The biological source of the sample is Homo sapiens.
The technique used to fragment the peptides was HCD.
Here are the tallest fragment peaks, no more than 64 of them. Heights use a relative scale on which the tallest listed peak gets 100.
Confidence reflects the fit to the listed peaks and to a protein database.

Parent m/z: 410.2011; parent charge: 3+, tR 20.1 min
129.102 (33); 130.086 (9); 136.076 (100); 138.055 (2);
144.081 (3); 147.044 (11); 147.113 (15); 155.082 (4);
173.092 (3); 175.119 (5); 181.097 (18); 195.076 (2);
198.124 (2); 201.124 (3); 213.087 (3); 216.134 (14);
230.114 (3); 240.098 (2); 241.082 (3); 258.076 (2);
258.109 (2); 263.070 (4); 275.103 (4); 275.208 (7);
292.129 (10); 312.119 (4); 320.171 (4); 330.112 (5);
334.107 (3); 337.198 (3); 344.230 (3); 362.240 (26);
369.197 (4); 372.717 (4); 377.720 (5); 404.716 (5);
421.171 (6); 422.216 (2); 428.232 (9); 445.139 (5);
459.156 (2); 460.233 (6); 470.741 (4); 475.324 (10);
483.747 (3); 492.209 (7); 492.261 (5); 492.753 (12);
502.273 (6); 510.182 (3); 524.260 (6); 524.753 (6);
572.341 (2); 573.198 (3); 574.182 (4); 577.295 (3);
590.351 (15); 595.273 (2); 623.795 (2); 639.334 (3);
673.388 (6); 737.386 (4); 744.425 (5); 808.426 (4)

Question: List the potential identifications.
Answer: YQEAM(ox)DISKK (confidence 0.99)

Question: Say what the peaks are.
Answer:
- 136.076: Imm-Y
- 129.102: y(1)-H2O
- 362.240: y(3)
- 590.351: y(5)
- 147.113: y(1)
- 216.134: SK internal
- 475.324: y(4)
- 292.129: b(2)
- 130.086: y(1)-NH3
- 275.208: y(2)
- 492.209: b(4)
- 524.753: y(9)-NH3++
- 524.260: y(9)-H2O++
- 460.233: y(8)-H2O++
- 421.171: b(3)
- 673.388: y(6)-CH4SO
- 404.716: y(7)++
- 744.425: y(7)-CH4SO
- 372.717: y(7)-CH4SO++
- 808.426: y(7)
- 737.386: y(6)
- 275.103: b(2)-NH3
- 263.070: M(ox)D internal
- 369.197: y(6)++
- 334.107: AM(ox)D internal
- 230.114: QE-CO internal
- 201.124: IS internal
- 337.198: y(6)-CH4SO++
- 344.230: y(3)-H2O
- 198.124: SK-H2O internal
- 258.109: QE internal
- 240.098: QE-H2O internal
- 572.341: y(5)-H2O

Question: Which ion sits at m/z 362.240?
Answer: For m/z 362.240, the assignment is y(3): the last 3 residues (SKK), charge 1+.

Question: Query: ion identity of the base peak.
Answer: The identity of the m/z 136.076 peak is Imm-Y: the immonium ion of tyrosine.